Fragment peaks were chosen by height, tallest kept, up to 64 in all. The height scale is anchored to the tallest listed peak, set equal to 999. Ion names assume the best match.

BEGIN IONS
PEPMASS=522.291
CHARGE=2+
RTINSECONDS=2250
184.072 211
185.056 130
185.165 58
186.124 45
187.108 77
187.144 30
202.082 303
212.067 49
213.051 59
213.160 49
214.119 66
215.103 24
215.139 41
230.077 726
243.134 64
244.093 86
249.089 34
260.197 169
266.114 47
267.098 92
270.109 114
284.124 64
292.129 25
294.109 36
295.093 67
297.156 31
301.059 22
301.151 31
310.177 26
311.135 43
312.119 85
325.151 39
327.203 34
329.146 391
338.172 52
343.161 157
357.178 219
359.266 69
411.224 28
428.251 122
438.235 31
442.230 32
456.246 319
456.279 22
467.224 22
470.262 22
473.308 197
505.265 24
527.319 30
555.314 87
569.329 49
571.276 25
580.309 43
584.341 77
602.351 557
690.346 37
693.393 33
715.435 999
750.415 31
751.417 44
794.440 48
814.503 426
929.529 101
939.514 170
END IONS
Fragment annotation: 260.197 y2, 359.266 y3, 473.308 y4, 602.351 y5, 715.435 y6, 814.503 y7, 929.529 y8, 230.077 b2, 329.146 b3, 442.230 b4, 571.276 b5, 456.279 y4-NH3, 584.341 y5-H2O, 212.067 b2-H2O, 213.051 b2-NH3, 311.135 b3-H2O, 312.119 b3-NH3, 202.082 a2, 301.151 a3, 185.165 internal VI-CO, 186.124 internal NV-CO, 187.108 internal DV-CO, 213.160 internal VI, 214.119 internal NV, 215.103 internal DV, 215.139 internal IE-CO, 243.134 internal IE, 244.093 internal EN, 325.151 internal ENV-H2O, 327.203 internal NVI, 343.161 internal ENV, 357.178 internal IEN, 456.246 internal VIEN
Match: NDVIENVIK (confidence 0.99)
Molecular formula: C45H78N12O16; Monoisotopic mass: 1042.5659 Da; Bonds covered: 7 of 8; Protein: S-adenosylmethionine synthase (metK, Q8KEG7)

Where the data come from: Species of origin: Chlorobaculum tepidum TLS. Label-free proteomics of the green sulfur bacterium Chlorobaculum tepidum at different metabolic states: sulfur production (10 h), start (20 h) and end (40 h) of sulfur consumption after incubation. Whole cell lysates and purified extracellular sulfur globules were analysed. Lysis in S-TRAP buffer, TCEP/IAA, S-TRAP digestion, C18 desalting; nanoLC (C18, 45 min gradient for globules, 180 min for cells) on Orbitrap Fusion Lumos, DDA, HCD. Conditions of this sample: material: extracellular sulfur globules; time: 20 hours post incubation. Digestion was done with trypsin. The fragmentation method was HCD.